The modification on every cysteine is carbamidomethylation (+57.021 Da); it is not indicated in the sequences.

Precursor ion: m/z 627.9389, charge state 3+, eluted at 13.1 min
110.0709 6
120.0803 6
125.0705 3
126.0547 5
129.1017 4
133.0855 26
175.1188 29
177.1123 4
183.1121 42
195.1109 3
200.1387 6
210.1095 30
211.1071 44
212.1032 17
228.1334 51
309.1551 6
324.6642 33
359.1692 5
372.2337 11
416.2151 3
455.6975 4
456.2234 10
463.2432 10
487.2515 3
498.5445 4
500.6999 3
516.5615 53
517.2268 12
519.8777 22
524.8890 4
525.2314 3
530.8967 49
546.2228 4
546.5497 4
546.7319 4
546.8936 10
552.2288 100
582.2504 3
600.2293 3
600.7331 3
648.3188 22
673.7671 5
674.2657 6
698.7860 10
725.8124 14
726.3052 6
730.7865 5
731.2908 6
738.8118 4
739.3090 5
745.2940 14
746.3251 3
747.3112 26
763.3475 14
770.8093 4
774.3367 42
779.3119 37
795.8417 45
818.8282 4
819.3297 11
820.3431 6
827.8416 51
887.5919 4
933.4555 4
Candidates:
1. LNPPNFCEM[Oxidation]DGQCKR 99%
Theoretical neutral mass: 1880.7968 Da
Bond coverage: 10 of 14
Protein: Antileukoproteinase (SLPI, P03973)
Position in protein: 99-113
Precursor neutral mass: 1880.795 Da
Assigned peaks:
ion	m/z
y1	175.1188
y3	463.2432
y5	648.3188
y5^2	324.6642
y6	763.3475
y7^2	455.6975
y9^2	600.2293
y10^2	673.7671
y11^2	730.7865
y12^2	779.3119
y12^3	519.8777
y13^2	827.8416
y13^3	552.2288
b2	228.1334
y6-NH3	746.3251
y11-CH4SO^2	698.7860
y12-CH4SO^2	747.3112
y12-NH3^2	770.8093
y13-CH4SO^2	795.8417
y13-H2O^2	818.8282
y13-NH3^2	819.3297
b2-NH3	211.1071
a2	200.1387
internal NPP	309.1551
internal PNF	359.1692
internal PPNF	456.2234
internal PPNFCE	745.2940
imm F	120.0803
y9^2 isotope	600.7331
y10^2 isotope	674.2657
y11^2 isotope	731.2908

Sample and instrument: The sample analysed here came from Homo sapiens. Note that fragmentation was by HCD.